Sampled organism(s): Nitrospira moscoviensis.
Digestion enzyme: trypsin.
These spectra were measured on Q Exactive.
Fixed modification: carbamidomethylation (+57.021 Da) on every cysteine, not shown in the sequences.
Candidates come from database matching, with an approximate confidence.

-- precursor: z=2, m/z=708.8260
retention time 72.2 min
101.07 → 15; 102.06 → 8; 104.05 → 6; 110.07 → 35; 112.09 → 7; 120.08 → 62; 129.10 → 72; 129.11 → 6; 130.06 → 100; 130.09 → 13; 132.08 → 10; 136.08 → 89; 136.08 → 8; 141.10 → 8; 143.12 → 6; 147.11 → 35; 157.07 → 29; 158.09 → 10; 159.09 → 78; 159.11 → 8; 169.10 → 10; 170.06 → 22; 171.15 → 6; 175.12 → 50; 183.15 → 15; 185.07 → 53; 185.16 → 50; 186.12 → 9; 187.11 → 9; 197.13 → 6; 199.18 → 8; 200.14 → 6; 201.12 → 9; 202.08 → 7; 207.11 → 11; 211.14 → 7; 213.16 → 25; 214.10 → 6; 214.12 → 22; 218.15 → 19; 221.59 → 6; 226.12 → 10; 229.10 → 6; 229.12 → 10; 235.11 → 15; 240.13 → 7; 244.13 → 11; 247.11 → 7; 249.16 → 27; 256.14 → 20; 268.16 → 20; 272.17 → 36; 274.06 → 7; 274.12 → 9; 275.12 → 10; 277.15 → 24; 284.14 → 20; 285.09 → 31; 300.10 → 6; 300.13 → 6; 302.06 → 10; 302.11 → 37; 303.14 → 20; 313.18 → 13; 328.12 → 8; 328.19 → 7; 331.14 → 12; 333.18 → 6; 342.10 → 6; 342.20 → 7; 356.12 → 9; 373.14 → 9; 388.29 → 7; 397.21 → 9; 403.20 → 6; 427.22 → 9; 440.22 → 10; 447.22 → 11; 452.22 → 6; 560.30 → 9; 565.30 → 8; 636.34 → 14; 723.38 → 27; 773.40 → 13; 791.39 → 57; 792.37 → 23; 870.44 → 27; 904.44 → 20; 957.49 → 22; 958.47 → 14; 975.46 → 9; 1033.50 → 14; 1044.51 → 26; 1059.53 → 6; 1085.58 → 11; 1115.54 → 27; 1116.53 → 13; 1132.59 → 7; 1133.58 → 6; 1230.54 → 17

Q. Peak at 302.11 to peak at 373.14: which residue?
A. The two peaks differ by 71.03; this matches alanine (A), residue mass 71.04.

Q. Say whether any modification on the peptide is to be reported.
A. No modification to report.

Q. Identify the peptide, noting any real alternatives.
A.
* WDASSFSAINYR [99%]

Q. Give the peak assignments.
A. 175.12 = y1, 452.22 = y3, 565.30 = y4, 636.34 = y5, 723.38 = y6, 870.44 = y7, 957.49 = y8, 1044.51 = y9, 1115.54 = y10, 1230.54 = y11, 302.11 = b2, 373.14 = b3, 158.09 = y1-NH3, 274.12 = a2, 112.09 = R-NH3 immonium, 120.08 = F immonium, 129.11 = R immonium, 136.08 = Y immonium, 159.09 = W immonium

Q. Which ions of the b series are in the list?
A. b2 and b3.

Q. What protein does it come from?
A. Putative Vitamin B12 transporter BtuB (NITMOv2_1830, A0A0K2GBC1), residues 209 to 220.